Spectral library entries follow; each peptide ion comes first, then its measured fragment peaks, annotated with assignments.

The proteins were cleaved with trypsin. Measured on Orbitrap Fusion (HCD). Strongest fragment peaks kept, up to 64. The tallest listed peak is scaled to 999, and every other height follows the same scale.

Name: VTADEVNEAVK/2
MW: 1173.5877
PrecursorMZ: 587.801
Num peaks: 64
119.082 46
120.081 34
128.107 199
129.102 57 y1-H2O
130.086 42 y1-NH3
136.076 77
138.091 28
145.097 120 int. TA-CO
147.113 166 y1
152.057 49
155.118 54
171.149 475
173.092 153 int. TA
173.128 715 a2
173.464 96
183.077 48
183.113 275 b2-H2O
185.165 37
187.071 57 int. AD
199.144 226
200.103 43
201.123 592 b2
244.093 30 int. NE
245.077 32 int. DE
246.181 50 y2
249.160 30
254.150 202 b3-H2O
257.124 28
262.086 29
283.144 62
288.119 78 int. TAD
308.159 77
315.130 36 int. NEA
316.114 40 int. ADE
317.219 68 y3
346.209 88
387.188 44 b4
417.161 45 int. TADE
445.277 35
446.261 38 y4
498.220 30 b5-H2O
516.230 39 b5
538.266 64 y10²⁺
560.304 205 y5
578.795 46 precursor-H2O²⁺
636.347 38
658.268 27
659.372 212 y6
720.401 31
770.403 30 y7-H2O
788.414 205 y7
863.384 53
892.450 62
903.440 479 y8
913.473 93
919.461 32
950.450 30
967.411 30
974.478 999 y9
979.483 518
1057.513 33 y10-H2O
1075.524 296 y10
1078.548 45
1085.511 47
P(correct): 99%

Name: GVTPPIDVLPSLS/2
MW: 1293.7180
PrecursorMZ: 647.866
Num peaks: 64
118.086 148
120.081 126
129.102 191 a2
136.076 81
152.057 60
157.097 164 b2
159.113 216
167.081 167
173.462 486
183.149 184
185.092 173
187.108 229
201.124 100 y2-H2O
205.118 999
211.145 108
212.139 61
213.123 52
213.160 42
219.134 136 y2
239.162 48
258.145 175 b3
268.166 76
280.166 183 int. VTP-H2O
298.176 148 int. VTP
304.186 48
308.090 105
308.197 143 int. PPI
320.124 59
324.229 101
335.125 43
365.105 214
385.209 55 y4-H2O
403.219 605 y4
409.245 56 int. TPPI
423.224 159 int. PPID
423.295 71
439.255 59
510.291 68
516.303 193 y5
522.292 92 int. PPIDV
538.324 56 int. PIDVL
565.334 50 b6
635.376 231 int. PPIDVL
657.355 79
665.241 113
675.378 59
733.304 58
736.424 137
761.417 60 b8-H2O
762.293 55
779.432 130 b8
801.452 150
819.461 95
847.386 46
851.247 57
874.500 95 b9-H2O
875.377 289
892.514 195 b9
988.462 360
1037.587 181 y10
1040.613 62
1058.585 68 b11-H2O
1076.600 74 b11
1087.532 150
P(correct): 99%

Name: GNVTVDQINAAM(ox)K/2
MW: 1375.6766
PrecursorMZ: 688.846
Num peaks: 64
120.080 310
126.091 396
129.102 999 y1-H2O
130.086 457 y1-NH3
136.075 741
147.112 854 y1
155.045 257 b2-NH3
157.133 682
172.071 863 b2
173.128 453
173.461 554
175.118 369
181.060 213
185.091 234
185.128 375
198.087 230
200.102 252
201.123 428
216.097 209
226.081 323
226.118 299
227.066 289
241.081 219
244.092 500
244.165 241
258.108 333
258.144 210
262.139 209
270.108 219
271.140 297 b3
279.134 226
297.119 260
298.102 293
315.130 504
333.176 467
337.150 299
354.176 376 b4-H2O
365.185 216 y3
372.187 209 b4
404.213 754
426.161 278
436.220 224 y4
533.256 464
550.264 312 y5
555.204 310
635.303 454
681.812 931
696.319 861
788.412 253
809.402 780
842.434 362 y8-CH4SO
857.469 239
863.391 260
906.433 514 y8
938.444 749
993.437 210
1005.500 285 y9
1042.549 265 y10-CH4SO
1049.475 367
1066.502 251
1093.481 289
1106.549 300 y10
1137.541 426
1194.527 215
P(correct): 99%